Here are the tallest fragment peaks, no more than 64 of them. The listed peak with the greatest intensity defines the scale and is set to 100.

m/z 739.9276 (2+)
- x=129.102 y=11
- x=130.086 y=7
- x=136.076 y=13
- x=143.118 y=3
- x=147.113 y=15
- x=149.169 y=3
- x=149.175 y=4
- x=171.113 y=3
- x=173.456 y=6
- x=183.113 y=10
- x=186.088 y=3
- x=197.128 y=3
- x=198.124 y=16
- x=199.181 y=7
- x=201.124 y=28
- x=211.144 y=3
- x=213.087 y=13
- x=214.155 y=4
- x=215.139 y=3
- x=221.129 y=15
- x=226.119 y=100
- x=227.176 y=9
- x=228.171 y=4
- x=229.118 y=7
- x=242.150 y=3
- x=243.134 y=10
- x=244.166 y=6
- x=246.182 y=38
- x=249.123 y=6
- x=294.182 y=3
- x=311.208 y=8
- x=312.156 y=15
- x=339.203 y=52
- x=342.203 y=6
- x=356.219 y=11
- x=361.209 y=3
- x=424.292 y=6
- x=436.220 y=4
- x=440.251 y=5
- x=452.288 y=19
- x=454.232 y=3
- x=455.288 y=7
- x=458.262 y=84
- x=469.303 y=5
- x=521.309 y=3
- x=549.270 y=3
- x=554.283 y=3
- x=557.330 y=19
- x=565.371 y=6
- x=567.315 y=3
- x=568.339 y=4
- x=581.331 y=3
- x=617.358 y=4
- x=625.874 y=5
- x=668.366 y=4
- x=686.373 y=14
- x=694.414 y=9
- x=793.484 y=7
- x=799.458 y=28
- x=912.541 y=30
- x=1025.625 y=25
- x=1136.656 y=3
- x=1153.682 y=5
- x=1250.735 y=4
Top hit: EVPQIILEVPDVK, almost certain, 99%
Modifications: none
Precursor error: +1.0 ppm
Bonds covered: 11 of 12
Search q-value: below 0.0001
Source protein: Uncharacterized protein (HMPREF0397_0383, D5RAZ8)
Organism: Fusobacterium nucleatum
Observed mass: 1477.841 Da
What each peak is: 129.10 [y1-18]; 130.09 [y1-17]; 147.11 [y1]; 197.13 [int. VP]; 198.12 [int. PQ-28]; 199.18 [int. II-28]; 201.12 [a2]; 213.09 [int. PD]; 214.16 [int. QI-28]; 215.14 [int. LE-28]; 226.12 [int. PQ]; 227.18 [int. II]; 228.17 [y2-18]; 229.12 [b2]; 242.15 [int. QI]; 243.13 [int. LE]; 246.18 [y2]; 312.16 [int. VPD]; 339.20 [int. PQI]; 342.20 [int. LEV]; 356.22 [int. ILE]; 361.21 [y3]; 436.22 [b4-18]; 440.25 [y4-18]; 452.29 [int. PQII]; 454.23 [b4]; 455.29 [int. ILEV]; 458.26 [y4]; 469.30 [int. IILE]; 557.33 [y5]; 565.37 [int. PQIIL]; 567.32 [b5]; 568.34 [y10-18^2]; 617.36 [y11-17^2]; 625.87 [y11^2]; 668.37 [y6-18]; 686.37 [y6]; 694.41 [int. PQIILE]; 793.48 [b7]; 799.46 [y7]; 912.54 [y8]; 1025.63 [y9]; 1136.66 [y10-17]; 1153.68 [y10]; 1250.74 [y11]

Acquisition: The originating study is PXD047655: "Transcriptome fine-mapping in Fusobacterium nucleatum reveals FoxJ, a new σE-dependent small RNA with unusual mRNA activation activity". Species: Fusobacterium nucleatum subsp. nucleatum ATCC 23726. Experimental condition: strain: ATCC 23726; material: cells; genome: NZ_CP028109.1. Protease for the digest: trypsin. The fragmentation method was HCD, and the measurements were made on Orbitrap Fusion.